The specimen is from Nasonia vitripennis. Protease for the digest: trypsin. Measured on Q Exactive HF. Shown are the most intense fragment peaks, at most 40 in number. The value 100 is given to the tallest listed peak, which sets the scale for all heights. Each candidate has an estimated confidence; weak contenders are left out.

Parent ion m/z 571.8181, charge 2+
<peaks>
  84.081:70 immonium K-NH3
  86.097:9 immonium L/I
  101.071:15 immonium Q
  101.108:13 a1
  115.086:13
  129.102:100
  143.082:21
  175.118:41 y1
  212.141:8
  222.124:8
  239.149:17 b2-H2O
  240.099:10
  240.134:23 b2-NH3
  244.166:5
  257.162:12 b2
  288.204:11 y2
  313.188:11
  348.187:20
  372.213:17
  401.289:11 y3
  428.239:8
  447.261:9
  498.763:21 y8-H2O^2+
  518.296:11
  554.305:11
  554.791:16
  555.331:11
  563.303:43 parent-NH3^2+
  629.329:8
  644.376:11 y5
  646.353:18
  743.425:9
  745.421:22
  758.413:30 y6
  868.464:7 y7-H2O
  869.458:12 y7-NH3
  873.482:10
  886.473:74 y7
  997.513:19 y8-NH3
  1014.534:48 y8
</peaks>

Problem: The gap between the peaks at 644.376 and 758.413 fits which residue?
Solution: The difference is 114.037, which corresponds to asparagine (N), residue mass 114.043.

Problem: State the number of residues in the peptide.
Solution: Peptide length = 9 residues.

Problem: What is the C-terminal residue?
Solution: That is arginine (R).

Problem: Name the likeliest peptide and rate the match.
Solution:
- KQQNNELLR [99%]
Probably mixed in: AAEQVQAVSNK [z=2] - b2 143.082, y3 348.187, y5 518.296, y6 646.353, y7 745.421, y8 873.482